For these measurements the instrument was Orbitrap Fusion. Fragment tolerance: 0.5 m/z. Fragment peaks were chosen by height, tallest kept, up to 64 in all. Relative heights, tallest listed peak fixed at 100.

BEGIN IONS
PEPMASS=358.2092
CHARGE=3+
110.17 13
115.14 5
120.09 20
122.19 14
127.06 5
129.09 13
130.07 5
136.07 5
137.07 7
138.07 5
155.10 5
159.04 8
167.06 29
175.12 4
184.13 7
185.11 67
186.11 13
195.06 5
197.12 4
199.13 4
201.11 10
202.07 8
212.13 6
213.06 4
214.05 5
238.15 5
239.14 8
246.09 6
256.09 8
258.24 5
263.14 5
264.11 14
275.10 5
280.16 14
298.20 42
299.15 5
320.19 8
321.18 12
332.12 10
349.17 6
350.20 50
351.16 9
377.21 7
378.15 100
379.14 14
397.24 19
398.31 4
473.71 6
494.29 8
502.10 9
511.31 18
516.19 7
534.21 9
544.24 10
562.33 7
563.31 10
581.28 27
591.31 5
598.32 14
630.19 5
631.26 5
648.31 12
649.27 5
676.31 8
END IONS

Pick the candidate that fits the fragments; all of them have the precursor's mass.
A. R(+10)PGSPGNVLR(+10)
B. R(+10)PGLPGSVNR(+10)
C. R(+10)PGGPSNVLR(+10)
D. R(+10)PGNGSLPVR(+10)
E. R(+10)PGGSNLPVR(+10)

Option C: R(+10)PGGPSNVLR(+10). Matched b and y ions per candidate: 11 for A, 8 for B, 14 for C, 7 for D and 6 for E.

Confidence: 99%
Peaks accounted for:
| m/z | ion |
|---|---|
| 167.06 | y1-H2O |
| 185.11 | y1 |
| 238.15 | b5++ |
| 246.09 | b2-H2O |
| 264.11 | b2 |
| 280.16 | y2-H2O |
| 298.20 | y2 |
| 321.18 | b3 |
| 350.20 | a4 |
| 378.15 | b4 |
| 379.14 | b4 13C |
| 397.24 | y3 |
| 398.31 | y3 13C |
| 494.29 | y4-NH3 |
| 511.31 | y4 |
| 544.24 | b6-H2O |
| 562.33 | b6 |
| 581.28 | y5-NH3 |
| 598.32 | y5 |
| 676.31 | b7 |